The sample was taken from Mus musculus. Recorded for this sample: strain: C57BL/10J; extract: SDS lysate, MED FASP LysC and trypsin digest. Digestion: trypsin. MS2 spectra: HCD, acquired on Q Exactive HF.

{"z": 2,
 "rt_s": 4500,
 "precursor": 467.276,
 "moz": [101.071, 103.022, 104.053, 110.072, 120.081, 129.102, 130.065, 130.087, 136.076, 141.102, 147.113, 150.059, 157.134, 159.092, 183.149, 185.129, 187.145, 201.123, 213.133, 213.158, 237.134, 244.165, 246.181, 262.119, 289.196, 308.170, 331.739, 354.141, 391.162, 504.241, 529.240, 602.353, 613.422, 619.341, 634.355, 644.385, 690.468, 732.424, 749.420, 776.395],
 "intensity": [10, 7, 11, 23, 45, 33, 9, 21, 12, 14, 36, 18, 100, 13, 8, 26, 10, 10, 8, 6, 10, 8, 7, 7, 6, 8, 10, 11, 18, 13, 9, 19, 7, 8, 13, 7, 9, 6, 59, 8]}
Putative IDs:
- ALFNELVK	95%
Mods: none | Calculated monoisotopic mass: 932.5331 Da | Cleavages seen: 4 of 7 | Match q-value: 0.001 | Organism: Mus musculus | Observed mass: 932.537 Da | Peptide ends: one end was not made by the enzyme | Residues the ladder does not order: A1-L2, N4-L6
Labelled peaks:
- 147.113: y1
- 246.181: y2
- 602.353: y5
- 749.420: y6
- 185.129: b2
- 129.102: y1-H2O
- 130.087: y1-NH3
- 157.134: a2
- 213.158: int(LV)
- 262.119: int(FN)
- 391.162: int(FNE)
- 120.081: F immonium